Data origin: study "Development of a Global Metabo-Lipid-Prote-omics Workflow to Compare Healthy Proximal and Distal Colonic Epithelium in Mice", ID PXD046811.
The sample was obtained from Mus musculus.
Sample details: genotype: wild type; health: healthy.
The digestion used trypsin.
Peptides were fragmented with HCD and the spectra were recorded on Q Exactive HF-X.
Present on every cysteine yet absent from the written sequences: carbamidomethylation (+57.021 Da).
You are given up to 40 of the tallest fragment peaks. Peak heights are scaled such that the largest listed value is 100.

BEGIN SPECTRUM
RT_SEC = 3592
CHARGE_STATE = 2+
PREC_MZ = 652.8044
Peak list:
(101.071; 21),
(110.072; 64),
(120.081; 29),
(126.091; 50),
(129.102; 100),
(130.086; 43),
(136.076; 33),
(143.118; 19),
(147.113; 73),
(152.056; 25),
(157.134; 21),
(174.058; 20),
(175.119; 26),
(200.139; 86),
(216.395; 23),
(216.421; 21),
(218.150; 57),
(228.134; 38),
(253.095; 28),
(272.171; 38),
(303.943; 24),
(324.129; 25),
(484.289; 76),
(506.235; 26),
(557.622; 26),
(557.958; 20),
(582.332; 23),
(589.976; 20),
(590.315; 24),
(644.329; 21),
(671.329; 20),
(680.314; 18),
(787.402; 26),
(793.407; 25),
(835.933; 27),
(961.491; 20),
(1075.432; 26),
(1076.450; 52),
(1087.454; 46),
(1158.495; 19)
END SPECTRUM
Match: [Acetyl]-MEELRCPEAK (0.90)
Modified residues: acetylation on the N-terminus; Formula: C53H89N15O19S2; Calculated mass: 1303.5901 Da; Explained intensity: 32%; Bond coverage: 3 of 9; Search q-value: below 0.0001; Observed mass: 1303.594 Da; Residues whose order the peaks leave open: E2-E8
What each peak is: 147.113 is y1, 218.150 is y2, 174.058 is b1, 1087.454 is b8, 1158.495 is b9, 129.102 is y1-H2O, 130.086 is y1-NH3, 200.139 is y2-H2O